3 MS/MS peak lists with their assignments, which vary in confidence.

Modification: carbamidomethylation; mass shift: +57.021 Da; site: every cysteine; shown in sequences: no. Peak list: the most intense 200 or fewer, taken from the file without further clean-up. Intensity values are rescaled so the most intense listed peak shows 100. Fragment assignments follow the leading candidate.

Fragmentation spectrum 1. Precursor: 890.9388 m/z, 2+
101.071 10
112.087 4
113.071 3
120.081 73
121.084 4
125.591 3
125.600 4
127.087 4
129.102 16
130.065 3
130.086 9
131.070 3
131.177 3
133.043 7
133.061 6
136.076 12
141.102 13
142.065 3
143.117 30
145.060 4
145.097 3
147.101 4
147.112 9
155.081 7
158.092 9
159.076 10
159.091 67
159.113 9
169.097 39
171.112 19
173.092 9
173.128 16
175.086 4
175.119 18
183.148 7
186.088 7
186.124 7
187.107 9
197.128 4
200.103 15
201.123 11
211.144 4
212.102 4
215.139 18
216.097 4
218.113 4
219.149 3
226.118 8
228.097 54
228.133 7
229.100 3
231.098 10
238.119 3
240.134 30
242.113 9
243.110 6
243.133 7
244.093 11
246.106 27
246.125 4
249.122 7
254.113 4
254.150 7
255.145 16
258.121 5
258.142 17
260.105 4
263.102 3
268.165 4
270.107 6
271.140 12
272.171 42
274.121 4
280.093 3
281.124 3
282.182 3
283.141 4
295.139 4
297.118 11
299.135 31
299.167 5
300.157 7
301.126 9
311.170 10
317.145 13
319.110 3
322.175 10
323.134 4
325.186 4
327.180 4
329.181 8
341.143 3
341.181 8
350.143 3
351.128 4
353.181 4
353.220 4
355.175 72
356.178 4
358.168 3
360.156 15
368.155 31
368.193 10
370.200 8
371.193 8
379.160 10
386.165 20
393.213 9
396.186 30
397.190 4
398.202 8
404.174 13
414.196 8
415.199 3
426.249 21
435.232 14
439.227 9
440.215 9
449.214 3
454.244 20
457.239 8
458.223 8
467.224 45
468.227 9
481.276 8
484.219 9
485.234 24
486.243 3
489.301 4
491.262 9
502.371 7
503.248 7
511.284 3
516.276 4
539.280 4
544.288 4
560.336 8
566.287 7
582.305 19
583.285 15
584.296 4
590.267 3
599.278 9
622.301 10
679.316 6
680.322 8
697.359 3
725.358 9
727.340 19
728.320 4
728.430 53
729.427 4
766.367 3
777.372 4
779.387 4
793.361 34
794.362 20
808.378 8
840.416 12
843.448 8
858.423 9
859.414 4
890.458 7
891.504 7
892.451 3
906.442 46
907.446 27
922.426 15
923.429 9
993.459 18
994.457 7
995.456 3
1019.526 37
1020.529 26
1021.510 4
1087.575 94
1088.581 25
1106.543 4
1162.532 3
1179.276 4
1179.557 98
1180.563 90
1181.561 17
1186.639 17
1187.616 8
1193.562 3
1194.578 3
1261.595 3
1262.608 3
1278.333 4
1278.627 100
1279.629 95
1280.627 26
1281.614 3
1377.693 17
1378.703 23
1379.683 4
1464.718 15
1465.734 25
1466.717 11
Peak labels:
ion	m/z
y_1 +R	175.119
y_2 +P	272.171
y_3 +Y	435.232
y_4 +F	582.305
y_5 +N[Ammonia-loss]	679.316
y_6 +N	793.361
y_7 +L	906.442
y_8 +L	1019.526
y_9 +C	1179.557
y_10 +V	1278.627
y_11 +V	1377.693
y_12 +S	1464.718
b_2 +SG	145.060
b_3 +T	246.106
b_4 +A	317.145
b_5 +S	404.174
b_6 +V	503.248
y_1-NH3	158.092
y_2-NH3	255.145
y_9-NH3	1162.532
y_10-NH3	1261.595
b_3-H2O	228.097
b_4-H2O	299.135
b_5-H2O	386.165
b_6-H2O	485.234
b_7-H2O	584.296
a_3	218.113
internal ASV-H2O	240.134
internal ASV	258.142
Imm-R-NH3	112.087
Imm-F	120.081
Imm-C(cam)	133.043
Imm-Y	136.076
Imm-F isotope	121.084
b_3-H2O isotope	229.100
y_6 isotope	794.362
y_7 isotope	907.446
y_8 isotope	1020.529
y_9 isotope	1180.563
y_9 2nd isotope	1181.561
y_10-NH3 isotope	1262.608
y_10 isotope	1279.629
y_10 2nd isotope	1280.627
y_11 isotope	1378.703
y_12 isotope	1465.734
Candidate peptides:
- SGTASVVCLLNN[Ammonia-loss]FYPR, 0.35
- SGTASVVCLLN[Ammonia-loss]NFYPR, 0.35
- something else, 0.30

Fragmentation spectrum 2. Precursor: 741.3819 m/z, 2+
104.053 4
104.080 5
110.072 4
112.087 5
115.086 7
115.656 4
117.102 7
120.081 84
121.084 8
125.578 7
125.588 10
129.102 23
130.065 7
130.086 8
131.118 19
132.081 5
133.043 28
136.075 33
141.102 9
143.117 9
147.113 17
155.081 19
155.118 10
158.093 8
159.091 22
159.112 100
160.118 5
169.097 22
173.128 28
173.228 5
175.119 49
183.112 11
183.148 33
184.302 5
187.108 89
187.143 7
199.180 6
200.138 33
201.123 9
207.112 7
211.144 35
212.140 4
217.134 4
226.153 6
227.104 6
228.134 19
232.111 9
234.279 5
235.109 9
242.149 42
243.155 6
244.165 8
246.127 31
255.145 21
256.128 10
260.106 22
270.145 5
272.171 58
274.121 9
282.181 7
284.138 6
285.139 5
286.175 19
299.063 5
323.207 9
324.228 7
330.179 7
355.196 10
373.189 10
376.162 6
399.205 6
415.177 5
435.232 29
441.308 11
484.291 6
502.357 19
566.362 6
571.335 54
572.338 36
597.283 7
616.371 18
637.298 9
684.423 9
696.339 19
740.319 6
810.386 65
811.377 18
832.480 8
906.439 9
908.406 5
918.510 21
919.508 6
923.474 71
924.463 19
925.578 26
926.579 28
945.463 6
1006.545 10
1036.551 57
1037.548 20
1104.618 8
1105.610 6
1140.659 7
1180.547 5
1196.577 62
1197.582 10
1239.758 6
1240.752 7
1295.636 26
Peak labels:
ion	m/z
y_1 +R	175.119
y_2 +P	272.171
y_3 +Y	435.232
y_5 +NF	696.339
y_6 +N	810.386
y_7 +L	923.474
y_8 +L	1036.551
y_9 +C	1196.577
y_10 +V	1295.636
b_2 +SV	187.108
b_3 +V	286.175
y_1-NH3	158.093
y_2-NH3	255.145
y_7-NH3	906.439
b_2-H2O	169.097
a_2	159.112
internal LN-CO	200.138
internal LN	228.134
internal VC-CO	232.111
internal CL-CO	246.127
internal VC	260.106
internal CL	274.121
internal VCL	373.189
internal NNF	376.162
Imm-R-NH3	112.087
Imm-F	120.081
Imm-C(cam)	133.043
Imm-Y	136.075
Imm-F isotope	121.084
a_2 isotope	160.118
y_8 isotope	1037.548
y_9 isotope	1197.582
Candidate peptides:
- SVVCLLNNFYPR, 0.99
Monoisotopic mass: 1480.7497 Da; Intensity explained: 54%; Cleavages seen: 9 of 11; Peptide ends: one end was not made by the enzyme; Residues the ladder does not order: S1-V2, N8-F9

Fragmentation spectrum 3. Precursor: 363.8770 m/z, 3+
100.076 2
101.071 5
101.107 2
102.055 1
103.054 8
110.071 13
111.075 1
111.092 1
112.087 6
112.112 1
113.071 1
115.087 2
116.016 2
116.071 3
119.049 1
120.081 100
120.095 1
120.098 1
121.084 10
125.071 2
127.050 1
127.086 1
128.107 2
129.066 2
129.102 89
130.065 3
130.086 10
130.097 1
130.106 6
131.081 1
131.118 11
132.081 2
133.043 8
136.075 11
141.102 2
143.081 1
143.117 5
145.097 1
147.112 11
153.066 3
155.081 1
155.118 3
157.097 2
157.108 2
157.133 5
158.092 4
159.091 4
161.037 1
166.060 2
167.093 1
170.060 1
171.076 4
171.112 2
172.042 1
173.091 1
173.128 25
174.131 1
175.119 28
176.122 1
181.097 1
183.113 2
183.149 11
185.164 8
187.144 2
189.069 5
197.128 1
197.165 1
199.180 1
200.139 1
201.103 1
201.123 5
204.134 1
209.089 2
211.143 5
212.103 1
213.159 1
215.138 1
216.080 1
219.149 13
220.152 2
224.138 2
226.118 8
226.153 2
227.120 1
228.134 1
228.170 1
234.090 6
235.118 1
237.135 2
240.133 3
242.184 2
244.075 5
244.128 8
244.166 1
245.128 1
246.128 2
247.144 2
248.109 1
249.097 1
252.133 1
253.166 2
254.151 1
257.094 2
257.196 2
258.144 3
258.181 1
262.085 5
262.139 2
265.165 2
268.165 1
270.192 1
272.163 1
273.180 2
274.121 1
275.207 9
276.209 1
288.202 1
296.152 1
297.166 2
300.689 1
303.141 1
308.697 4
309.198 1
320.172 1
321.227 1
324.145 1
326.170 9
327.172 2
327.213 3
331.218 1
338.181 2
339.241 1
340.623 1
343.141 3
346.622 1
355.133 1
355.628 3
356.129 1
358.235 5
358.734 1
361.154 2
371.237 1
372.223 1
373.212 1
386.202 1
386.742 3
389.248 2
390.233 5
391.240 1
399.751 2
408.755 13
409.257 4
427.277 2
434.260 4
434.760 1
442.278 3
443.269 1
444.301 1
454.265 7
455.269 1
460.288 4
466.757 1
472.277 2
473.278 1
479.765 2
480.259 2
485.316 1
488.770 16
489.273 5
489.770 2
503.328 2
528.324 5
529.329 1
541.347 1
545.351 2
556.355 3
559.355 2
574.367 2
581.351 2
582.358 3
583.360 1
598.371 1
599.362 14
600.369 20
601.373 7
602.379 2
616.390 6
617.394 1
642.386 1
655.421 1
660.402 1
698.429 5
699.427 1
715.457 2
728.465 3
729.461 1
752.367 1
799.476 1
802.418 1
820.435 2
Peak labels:
ion	m/z
y_1 +R	175.119
y_2 +R	331.218
y_3 +L	444.301
y_5 +TA	616.390
y_5^2+	308.697
y_6 +V	715.457
y_6^2+	358.235
y_7^2+ +T	408.755
b_3 +AMA	274.121
y_1-H2O	157.108
y_1-NH3	158.092
y_3-NH3	427.277
y_5-NH3	599.362
y_6-NH3	698.429
y_7-NH3	799.476
y_7-H2O^2+	399.751
a_3	246.128
Imm-R-NH3	112.087
y_1 isotope	176.122
y_5^2+ isotope	309.198
y_6^2+ isotope	358.734
y_7^2+ isotope	409.257
y_5 isotope	617.394
y_6-NH3 isotope	699.427
Candidate peptides:
- AMATVTALRR, 0.65
- AMATVATLRR, 0.05
- something else, 0.30

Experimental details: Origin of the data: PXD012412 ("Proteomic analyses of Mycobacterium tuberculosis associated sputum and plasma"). Organisms in this study: Mycobacterium tuberculosis and Homo sapiens. Proteins digested by filter-aided sample preparation (FASP) with trypsin; shotgun LC-MS/MS on an Ultimate 3000 nano-LC coupled to a Q Exactive mass spectrometer, data-dependent acquisition. Sample conditions: extract: FASP tryptic digest. Enzymatic digestion was performed using trypsin. Acquired on Q Exactive with HCD.